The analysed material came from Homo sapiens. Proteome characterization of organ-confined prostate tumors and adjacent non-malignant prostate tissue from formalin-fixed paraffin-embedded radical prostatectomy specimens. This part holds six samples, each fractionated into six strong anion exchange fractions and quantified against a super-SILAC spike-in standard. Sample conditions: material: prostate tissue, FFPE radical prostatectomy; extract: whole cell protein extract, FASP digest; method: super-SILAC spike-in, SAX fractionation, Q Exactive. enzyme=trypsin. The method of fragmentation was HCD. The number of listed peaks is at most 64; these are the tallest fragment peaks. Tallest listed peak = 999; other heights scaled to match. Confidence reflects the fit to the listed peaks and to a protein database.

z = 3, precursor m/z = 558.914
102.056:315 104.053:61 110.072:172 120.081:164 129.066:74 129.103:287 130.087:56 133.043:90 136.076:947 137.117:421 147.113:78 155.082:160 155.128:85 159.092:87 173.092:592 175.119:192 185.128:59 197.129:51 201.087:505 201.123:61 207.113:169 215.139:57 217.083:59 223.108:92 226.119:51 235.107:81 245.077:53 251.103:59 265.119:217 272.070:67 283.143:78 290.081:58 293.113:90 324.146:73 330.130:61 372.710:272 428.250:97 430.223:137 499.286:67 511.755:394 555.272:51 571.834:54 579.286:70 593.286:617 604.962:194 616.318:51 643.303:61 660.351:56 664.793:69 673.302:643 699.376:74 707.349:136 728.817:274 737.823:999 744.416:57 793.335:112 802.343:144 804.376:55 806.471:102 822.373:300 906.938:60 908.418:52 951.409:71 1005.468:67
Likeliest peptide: AEEC[+57.0215]YYDENVARR, probability 99%
Modifications: carbamidomethylation on C4
Matched intensity: 61%
Backbone bonds with an ion: 8 of 12
Species: Homo sapiens
Measured neutral mass: 1673.720 Da
Fragment annotation: 102.056 imm(E), 133.043 imm(C(cam)), 136.076 imm(Y), 173.092 a2, 175.119 y1, 201.087 b2, 217.083 int DE-CO, 245.077 int DE, 272.070 int EC[+57.0215]-H2O, 290.081 int EC[+57.0215], 330.130 b3, 372.710 y6++, 430.223 y7++, 511.755 y8++, 593.286 y9++, 664.793 y10-NH3++, 673.302 y10++, 728.817 y11-H2O++, 737.823 y11++, 744.416 y6, 793.335 y12-H2O++, 802.343 y12++, 1005.468 y8-NH3